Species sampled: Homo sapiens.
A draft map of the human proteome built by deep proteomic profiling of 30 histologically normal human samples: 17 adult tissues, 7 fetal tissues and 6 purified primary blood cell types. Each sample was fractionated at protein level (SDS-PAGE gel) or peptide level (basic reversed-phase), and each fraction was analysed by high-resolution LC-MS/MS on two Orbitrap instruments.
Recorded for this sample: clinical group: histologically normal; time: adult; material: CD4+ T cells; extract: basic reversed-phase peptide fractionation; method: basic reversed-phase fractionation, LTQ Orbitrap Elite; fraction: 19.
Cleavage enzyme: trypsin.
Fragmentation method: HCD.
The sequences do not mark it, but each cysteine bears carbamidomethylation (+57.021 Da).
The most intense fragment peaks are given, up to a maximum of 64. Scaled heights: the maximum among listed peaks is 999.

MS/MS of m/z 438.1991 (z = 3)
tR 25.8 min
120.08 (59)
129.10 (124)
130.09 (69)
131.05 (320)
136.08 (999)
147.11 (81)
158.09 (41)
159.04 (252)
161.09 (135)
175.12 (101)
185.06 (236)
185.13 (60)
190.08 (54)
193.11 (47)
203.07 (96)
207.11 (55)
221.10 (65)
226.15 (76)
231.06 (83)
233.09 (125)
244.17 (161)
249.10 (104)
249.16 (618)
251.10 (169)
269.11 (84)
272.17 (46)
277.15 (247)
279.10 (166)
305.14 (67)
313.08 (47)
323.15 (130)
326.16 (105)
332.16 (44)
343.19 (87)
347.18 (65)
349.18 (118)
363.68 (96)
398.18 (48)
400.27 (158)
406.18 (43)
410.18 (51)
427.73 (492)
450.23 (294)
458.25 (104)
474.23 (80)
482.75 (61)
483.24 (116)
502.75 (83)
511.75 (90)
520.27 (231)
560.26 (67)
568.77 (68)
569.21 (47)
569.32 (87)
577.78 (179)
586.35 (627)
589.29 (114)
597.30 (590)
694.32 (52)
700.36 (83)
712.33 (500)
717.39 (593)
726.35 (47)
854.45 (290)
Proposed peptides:
* [Carbamyl]-DDGQHMWRPK (99%)
Formula: C55H81N19O17S | Monoisotopic mass: 1311.5779 Da | Precursor error: -1.8 ppm | Share of listed intensity explained: 42% | Cleavages seen: 8 of 9 | Protein match: Diacylglycerol kinase alpha (DGKA, P23743) | Residues: 202-211 | Species: Homo sapiens | Measured neutral mass: 1311.575 Da | Residues the ladder does not order: G3-Q4
Assigned peaks: 586.35: y4 | 717.39: y5 | 427.73: y6++ | 131.05: a1 | 854.45: y6 | 159.04: b1 | 520.27: y8++ | 577.78: y9++ | 244.17: y2 | 400.27: y3 | 323.15: int GQH | 129.10: y1-H2O | 483.24: y7-NH3++ | 511.75: y8-NH3++ | 569.32: y4-NH3 | 700.36: y5-NH3 | 147.11: y1 | 474.23: int MWR | 226.15: y2-H2O | 130.09: y1-NH3 | 568.77: y9-H2O++ | 347.18: y8+++ | 313.08: b3-H2O